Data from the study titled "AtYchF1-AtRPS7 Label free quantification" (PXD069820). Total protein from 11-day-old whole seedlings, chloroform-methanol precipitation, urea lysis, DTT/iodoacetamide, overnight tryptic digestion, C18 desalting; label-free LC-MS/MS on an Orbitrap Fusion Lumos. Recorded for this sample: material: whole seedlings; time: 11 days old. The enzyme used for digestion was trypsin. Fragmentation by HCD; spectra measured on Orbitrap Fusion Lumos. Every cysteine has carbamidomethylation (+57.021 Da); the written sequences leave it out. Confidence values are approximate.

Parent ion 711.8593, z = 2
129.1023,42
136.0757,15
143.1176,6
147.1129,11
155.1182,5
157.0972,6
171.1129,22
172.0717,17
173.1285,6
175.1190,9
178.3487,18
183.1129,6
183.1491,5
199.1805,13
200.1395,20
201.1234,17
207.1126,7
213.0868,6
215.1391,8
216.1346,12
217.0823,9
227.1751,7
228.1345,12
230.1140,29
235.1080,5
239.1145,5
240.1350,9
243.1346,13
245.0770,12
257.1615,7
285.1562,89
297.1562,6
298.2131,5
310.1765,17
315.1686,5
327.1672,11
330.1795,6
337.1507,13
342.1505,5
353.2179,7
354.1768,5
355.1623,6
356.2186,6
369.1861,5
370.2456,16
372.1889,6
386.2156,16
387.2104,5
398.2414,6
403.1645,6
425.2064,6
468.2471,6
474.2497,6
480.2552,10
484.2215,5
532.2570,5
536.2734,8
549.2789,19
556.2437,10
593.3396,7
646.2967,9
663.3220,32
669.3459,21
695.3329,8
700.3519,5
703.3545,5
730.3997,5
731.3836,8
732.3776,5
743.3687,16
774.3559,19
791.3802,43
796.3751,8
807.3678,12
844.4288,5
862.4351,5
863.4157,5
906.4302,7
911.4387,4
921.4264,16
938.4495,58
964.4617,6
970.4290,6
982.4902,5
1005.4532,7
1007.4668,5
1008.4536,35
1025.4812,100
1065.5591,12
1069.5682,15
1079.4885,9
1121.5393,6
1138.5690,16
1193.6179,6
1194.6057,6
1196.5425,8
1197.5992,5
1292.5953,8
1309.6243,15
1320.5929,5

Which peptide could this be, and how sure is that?
#1 IGNLSFQNYRPN: 99%

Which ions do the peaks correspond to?
mz,ion
230.1140,y2
386.2156,y3
549.2789,y4
663.3220,y5
791.3802,y6
938.4495,y7
1025.4812,y8
1138.5690,y9
1309.6243,y11
171.1129,b2
285.1562,b3
398.2414,b4
1193.6179,b10
213.0868,y2-NH3
369.1861,y3-NH3
532.2570,y4-NH3
646.2967,y5-NH3
774.3559,y6-NH3
921.4264,y7-NH3
1007.4668,y8-H2O
1008.4536,y8-NH3
1121.5393,y9-NH3
1292.5953,y11-NH3
468.2471,b5-NH3
743.3687,b7-NH3
143.1176,a2
257.1615,a3
370.2456,a4
703.3545,precursor-NH3^2
172.0717,internal GN
173.1285,internal LS-CO
183.1129,internal LS-H2O
200.1395,internal NL-CO
201.1234,internal LS
207.1126,internal SF-CO
228.1345,internal NL
235.1080,internal SF
297.1562,internal NLS-H2O
315.1686,internal NLS
372.1889,internal GNLS
136.0757,imm(Y)

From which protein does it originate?
Cytochrome f (petA, P56771), residues 132 to 143; it is shared, with other genes numbering 1.

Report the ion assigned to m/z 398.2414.
You are looking at b4 at m/z 398.2414, which corresponds to the first 4 residues (IGNL), charge 1+.

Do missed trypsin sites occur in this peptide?
No, none.